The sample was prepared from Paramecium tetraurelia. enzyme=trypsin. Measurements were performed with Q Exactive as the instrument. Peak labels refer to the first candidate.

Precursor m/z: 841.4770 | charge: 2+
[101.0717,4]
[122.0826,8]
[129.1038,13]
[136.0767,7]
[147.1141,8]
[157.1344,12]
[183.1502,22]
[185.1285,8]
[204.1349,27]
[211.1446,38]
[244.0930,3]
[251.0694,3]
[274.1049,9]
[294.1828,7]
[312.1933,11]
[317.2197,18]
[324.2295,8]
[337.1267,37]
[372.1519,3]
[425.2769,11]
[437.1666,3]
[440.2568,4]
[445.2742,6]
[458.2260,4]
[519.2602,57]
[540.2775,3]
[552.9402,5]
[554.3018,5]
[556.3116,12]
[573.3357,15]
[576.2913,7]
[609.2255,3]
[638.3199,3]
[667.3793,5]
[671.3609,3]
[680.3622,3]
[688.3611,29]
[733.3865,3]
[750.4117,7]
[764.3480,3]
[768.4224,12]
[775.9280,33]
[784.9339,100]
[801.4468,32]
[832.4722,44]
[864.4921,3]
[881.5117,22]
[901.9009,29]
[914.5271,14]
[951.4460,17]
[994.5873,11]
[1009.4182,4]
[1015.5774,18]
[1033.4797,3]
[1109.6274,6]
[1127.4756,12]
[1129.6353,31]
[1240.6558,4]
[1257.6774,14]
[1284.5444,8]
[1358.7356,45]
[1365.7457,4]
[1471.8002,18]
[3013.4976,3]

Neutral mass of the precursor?
1680.939 Da; that is (m/z − 1.00728) times 2.

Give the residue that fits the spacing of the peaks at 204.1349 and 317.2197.
Taking the difference yields 113.0848, in agreement with leucine or isoleucine (L/I), residue mass 113.0841.

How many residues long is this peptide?
Residues: 15.

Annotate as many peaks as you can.
y1: 147.1141
y2: 204.1349
y3: 317.2197
y4: 445.2742
y5: 573.3357
y6: 688.3611
y7: 801.4468
y8: 914.5271
y9: 1015.5774
y10: 1129.6353
y11: 1257.6774
y12: 1358.7356
y13: 1471.8002
y14^2+: 784.9339
b2: 211.1446
b3: 324.2295
b4: 425.2769
b6: 667.3793
b7: 768.4224
b8: 881.5117
b9: 994.5873
b10: 1109.6274
b12: 1365.7457
y1-H2O: 129.1038
y5-NH3: 556.3116
y11-NH3: 1240.6558
y12-NH3^2+: 671.3609
y14-H2O^2+: 775.9280
b7-H2O: 750.4117
b8-NH3: 864.4921
a2: 183.1502
precursor-H2O^2+: 832.4722
internal-DQ: 244.0930
internal-PLT-H2O: 294.1828
internal-PLT: 312.1933
internal-DQQ: 372.1519
Q immonium: 101.0717

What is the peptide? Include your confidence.
IPLTQNTIIDQQLGK 0.99

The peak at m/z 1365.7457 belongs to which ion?
The signal at m/z 1365.7457 corresponds to b12, namely the first 12 residues (IPLTQNTIIDQQ), charge 1+.

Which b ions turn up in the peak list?
b2, b3, b4, b6, b7, b8, b9, b10 and b12.

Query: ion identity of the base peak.
The ion y14^2+ gives the peak at m/z 784.9339; it corresponds to the last 14 residues (PLTQNTIIDQQLGK), charge 2+.

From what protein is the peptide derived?
60S ribosomal protein L7 (GSPATT00015986001, A0DDM8), residues 167 to 181.